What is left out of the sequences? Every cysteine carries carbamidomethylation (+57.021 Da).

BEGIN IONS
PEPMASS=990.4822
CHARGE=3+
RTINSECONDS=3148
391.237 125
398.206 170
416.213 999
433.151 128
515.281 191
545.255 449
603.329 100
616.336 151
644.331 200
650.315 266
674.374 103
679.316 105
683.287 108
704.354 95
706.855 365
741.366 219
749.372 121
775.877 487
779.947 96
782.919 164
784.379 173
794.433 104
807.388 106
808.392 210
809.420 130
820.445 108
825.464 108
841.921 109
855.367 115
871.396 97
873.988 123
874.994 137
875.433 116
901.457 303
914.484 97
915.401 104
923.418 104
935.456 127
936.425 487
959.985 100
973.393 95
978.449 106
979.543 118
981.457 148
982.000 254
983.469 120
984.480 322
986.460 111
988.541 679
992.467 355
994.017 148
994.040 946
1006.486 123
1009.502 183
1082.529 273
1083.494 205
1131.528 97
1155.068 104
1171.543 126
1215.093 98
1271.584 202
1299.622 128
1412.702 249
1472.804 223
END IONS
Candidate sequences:
1. AVDEIIEHTYQISSLTSFEYVEPNGK (confidence 60%)
2. anything else (confidence 40%)
Explained peaks: 398.21 y4-NH3 | 416.21 int. QISS | 650.32 b11(2+) | 706.86 b12(2+) | 741.37 b13-H2O(2+) | 841.92 b15-NH3(2+) | 935.46 y8 | 984.48 p-H2O(3+) | 1009.50 b18-NH3(2+) | 1082.53 y9 | 1155.07 b20-H2O(2+) | 1171.54 b10 | 1299.62 b11 | 1412.70 b12

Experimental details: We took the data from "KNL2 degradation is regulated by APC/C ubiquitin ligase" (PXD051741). The origin of the sample is Arabidopsis thaliana. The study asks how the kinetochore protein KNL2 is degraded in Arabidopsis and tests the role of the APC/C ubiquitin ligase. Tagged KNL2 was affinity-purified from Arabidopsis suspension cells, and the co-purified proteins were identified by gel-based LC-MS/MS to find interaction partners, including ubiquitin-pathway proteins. Sample conditions: extract: IgG bead affinity purification, in-gel tryptic digest. Cleaved with trypsin. The experiment used maXis as its mass spectrometer.